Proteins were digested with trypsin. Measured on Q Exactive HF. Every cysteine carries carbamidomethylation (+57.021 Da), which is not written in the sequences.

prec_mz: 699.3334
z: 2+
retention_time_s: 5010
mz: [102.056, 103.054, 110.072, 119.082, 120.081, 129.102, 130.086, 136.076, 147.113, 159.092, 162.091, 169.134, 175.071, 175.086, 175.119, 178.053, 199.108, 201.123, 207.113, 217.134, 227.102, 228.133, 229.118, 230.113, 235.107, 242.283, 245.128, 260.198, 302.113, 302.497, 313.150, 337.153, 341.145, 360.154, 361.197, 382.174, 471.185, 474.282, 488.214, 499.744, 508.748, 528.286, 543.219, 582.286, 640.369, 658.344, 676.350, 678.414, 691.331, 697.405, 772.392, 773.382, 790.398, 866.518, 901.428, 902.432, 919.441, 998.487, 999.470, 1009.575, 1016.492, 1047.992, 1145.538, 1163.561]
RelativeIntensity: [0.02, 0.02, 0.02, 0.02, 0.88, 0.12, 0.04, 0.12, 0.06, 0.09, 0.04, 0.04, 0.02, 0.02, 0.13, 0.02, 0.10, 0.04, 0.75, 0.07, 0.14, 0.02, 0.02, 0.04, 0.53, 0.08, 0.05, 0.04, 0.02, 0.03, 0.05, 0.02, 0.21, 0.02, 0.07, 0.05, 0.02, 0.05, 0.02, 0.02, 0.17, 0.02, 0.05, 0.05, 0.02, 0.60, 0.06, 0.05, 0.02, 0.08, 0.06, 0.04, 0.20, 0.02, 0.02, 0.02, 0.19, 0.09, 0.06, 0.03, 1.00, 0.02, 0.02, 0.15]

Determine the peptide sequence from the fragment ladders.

Taking the precursor at m/z 699.3334 with its charge of 2+, we get a neutral mass of 1396.652 Da.

y-ion series, C-terminus onward, starting at 19.018 (water plus a proton):
y1 175.119: +156.101 = R
y2 361.197: +186.078 = W
y3 474.282: +113.085 = L/I
y? 676.350: +202.068 = a gap (could be A + M, or D + S, in either order)
y? 790.398: +114.048 = N
y? 919.441: +129.043 = E
y? 1016.492: +97.051 = P
y? 1163.561: +147.069 = F
End of the y ladder to MH+: 234.10 = a gap (could be A + Y, or F + S, or H + P, in either order)

b ions, from the N-terminus, starting at a proton (1.007):
b2 235.107: +234.100 = a gap (could be A + Y, or F + S, or H + P, in either order)
b3 382.174: +147.067 = F

So far the sequence reads [234.100 Da]FPEN[202.068 Da]LWR, with masses in place of the unread parts. L = Leu or Ile.

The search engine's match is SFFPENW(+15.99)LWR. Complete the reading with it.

SF accounts for the 234.100 gap (calc. 234.100).
W(+15.99) accounts for the 202.068 gap (calc. 202.074).
The peptide's calculated mass is 1396.656 Da.

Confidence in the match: 0.90
Interpreted peaks: 175.12 (y1), 361.20 (y2), 474.28 (y3), 676.35 (y4), 790.40 (y5), 919.44 (y6), 1016.49 (y7), 508.75 (y7^2), 1163.56 (y8), 582.29 (y8^2), 235.11 (b2), 382.17 (b3), 658.34 (y4-H2O), 901.43 (y6-H2O), 998.49 (y7-H2O), 999.47 (y7-NH3), 499.74 (y7-H2O^2), 207.11 (a2), 199.11 (int(PE-CO)), 217.13 (int(FP-CO)), 227.10 (int(PE)), 245.13 (int(FP)), 341.15 (int(PEN)), 488.21 (int(FPEN)), 543.22 (int(PENW(+15.99))), 102.06 (immonium E), 120.08 (immonium F), 159.09 (immonium W), 902.43 (y6-H2O M+1)